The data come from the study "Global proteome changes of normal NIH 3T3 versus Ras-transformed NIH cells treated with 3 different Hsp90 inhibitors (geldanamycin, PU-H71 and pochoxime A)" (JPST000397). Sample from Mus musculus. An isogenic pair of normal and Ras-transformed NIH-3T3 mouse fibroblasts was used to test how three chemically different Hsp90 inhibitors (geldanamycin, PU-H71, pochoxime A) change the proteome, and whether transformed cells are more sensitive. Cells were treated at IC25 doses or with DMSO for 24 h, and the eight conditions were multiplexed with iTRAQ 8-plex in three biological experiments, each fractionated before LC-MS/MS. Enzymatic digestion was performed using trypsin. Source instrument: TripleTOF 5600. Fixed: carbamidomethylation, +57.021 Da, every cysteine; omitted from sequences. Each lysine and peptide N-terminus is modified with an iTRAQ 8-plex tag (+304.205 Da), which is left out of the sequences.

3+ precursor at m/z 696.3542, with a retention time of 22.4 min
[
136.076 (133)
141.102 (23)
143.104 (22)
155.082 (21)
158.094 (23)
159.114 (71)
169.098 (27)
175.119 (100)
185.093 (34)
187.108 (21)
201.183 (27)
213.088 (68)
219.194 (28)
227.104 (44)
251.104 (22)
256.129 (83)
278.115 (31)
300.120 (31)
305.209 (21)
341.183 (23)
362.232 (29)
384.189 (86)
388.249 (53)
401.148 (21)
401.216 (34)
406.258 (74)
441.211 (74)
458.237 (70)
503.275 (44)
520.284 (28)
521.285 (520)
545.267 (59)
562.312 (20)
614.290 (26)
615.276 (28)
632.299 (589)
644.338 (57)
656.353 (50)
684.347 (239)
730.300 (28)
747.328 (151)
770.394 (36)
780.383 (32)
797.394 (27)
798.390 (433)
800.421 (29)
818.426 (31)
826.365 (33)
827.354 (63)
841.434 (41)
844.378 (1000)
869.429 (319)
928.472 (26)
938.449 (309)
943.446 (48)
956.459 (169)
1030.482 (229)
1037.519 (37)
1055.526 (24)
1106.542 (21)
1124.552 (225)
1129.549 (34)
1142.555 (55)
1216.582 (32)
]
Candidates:
* GAEAANVTGPDGVPVEGSR (0.90)
PTMs: only the fixed ones | Monoisotopic mass: 2086.0598 Da | Precursor error: -9.1 ppm | Intensity explained: 6% | Cleavages seen: 7 of 18 | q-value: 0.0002 | Order not fixed by the main ion series: A2-E3, A4-N6, V7-P10, G12-V13, P14-S18
Labelled peaks: 158.09 (y1-17) | 175.12 (y1) | 305.21 (cleaved tag) | 362.23 (b1) | 458.24 (y9^2+) | 562.31 (b3) | 644.34 (y6) | 800.42 (y8) | 818.43 (b6)